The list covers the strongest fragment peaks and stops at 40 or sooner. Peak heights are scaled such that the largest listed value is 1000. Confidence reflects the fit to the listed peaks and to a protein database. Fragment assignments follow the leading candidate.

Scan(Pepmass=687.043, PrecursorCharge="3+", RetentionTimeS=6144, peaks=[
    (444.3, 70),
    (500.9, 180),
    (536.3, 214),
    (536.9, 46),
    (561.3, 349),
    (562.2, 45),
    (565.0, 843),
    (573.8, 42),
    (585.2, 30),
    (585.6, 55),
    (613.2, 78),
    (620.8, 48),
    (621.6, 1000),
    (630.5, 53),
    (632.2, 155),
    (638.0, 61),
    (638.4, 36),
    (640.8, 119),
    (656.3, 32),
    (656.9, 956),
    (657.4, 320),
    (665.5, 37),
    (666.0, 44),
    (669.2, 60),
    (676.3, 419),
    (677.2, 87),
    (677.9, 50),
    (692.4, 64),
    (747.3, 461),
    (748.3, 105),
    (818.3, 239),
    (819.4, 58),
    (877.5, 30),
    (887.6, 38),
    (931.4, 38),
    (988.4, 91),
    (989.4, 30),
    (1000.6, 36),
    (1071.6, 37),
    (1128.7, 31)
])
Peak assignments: 561.3 y4, 676.3 y5 +D, 747.3 y6 +A, 818.3 y7 +A, 931.4 y8 +L, 988.4 y9 +G, 887.6 b6, 1000.6 b7 +L, 500.9 b7 2+, 1071.6 b8 +A, 536.3 b8 2+, 1128.7 b9 +G, 565.0 b9 2+, 621.6 b10 2+ +L, 656.9 b11 2+ +A, 562.2 y4 M+1, 677.2 y5 M+1, 748.3 y6 M+1, 819.4 y7 M+1, 989.4 y9 M+1
Best match: (tmtpro)-ALGIDLLAGLAADPEC(cam)R
Probability correct: 99%
Modifications: a TMTpro tag on the N-terminus and carbamidomethylation on C16 | Formula: C83[13C]7H152N22[15N]2O28S | Calculated mass: 2058.1104 Da | Bond coverage: 8 of 16 | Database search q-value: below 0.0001 | Measured neutral mass: 2058.107 Da | Order not shown by the fragments: A1-L6, P14-R17

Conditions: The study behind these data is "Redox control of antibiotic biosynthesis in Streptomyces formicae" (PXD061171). This one is from Streptomyces formicae. Experimental condition: material: whole-cell biomass; medium: SFM agar; time: 5 days growth. Protein cleavage by trypsin. Acquired on Orbitrap Eclipse with CID. Expect fragment mass errors of up to 0.5 m/z.